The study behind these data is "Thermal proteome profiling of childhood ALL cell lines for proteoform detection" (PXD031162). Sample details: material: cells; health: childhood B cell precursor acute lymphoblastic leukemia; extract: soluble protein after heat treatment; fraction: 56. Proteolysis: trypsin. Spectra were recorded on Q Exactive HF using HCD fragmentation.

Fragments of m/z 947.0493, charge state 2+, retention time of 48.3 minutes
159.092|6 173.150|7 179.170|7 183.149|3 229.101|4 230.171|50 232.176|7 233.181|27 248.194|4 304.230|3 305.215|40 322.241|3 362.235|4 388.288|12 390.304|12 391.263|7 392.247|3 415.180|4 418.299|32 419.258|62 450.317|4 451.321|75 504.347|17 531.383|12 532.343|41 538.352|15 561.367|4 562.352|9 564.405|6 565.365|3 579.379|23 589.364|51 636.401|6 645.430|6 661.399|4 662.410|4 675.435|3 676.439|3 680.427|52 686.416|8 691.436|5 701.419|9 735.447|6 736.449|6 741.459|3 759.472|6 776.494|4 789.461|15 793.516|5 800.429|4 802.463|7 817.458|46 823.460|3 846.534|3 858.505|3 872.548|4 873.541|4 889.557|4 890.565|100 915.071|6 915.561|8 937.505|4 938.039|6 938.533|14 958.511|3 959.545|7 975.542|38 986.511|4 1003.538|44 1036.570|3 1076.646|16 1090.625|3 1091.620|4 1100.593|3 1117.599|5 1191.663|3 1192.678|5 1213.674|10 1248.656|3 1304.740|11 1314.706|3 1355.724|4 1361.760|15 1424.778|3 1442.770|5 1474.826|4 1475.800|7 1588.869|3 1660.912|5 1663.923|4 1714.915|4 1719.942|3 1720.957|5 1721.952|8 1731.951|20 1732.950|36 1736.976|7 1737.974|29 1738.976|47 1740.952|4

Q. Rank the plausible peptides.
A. (+304.21)-NLGPMWPITQK(+304.21) (confident)

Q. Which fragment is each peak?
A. 159.09: imm(W), 229.10: int PM, 305.22: tag ion, 391.26: a1, 415.18: int PMW, 419.26: b1, 451.32: y1, 504.35: a2, 532.34: b2, 561.37: a3, 562.35: y2-NH3, 579.38: y2, 589.36: b3, 662.41: y3-H2O, 680.43: y3, 686.42: b4, 789.46: a5, 793.52: y4, 800.43: b5-NH3, 817.46: b5, 872.55: y5-H2O, 873.54: y5-NH3, 890.57: y5, 938.04: precursor-H2O^2, 938.53: precursor-NH3^2, 975.54: a6, 986.51: b6-NH3, 1003.54: b6, 1076.65: y6, 1100.59: b7, 1213.67: b8, 1304.74: y8, 1361.76: y9, 1424.78: b10-H2O, 1442.77: b10

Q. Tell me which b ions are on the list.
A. b1, b2, b3, b4, b5, b6, b7, b8 and b10.

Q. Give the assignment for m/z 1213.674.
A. That peak, m/z 1213.674, is b8: the first 8 residues (NLGPMWPI), charge 1+.

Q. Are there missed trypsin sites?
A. None present.

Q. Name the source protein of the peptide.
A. Carbohydrate sulfotransferase 15 (CHST15, Q7LFX5), residues 524 to 534.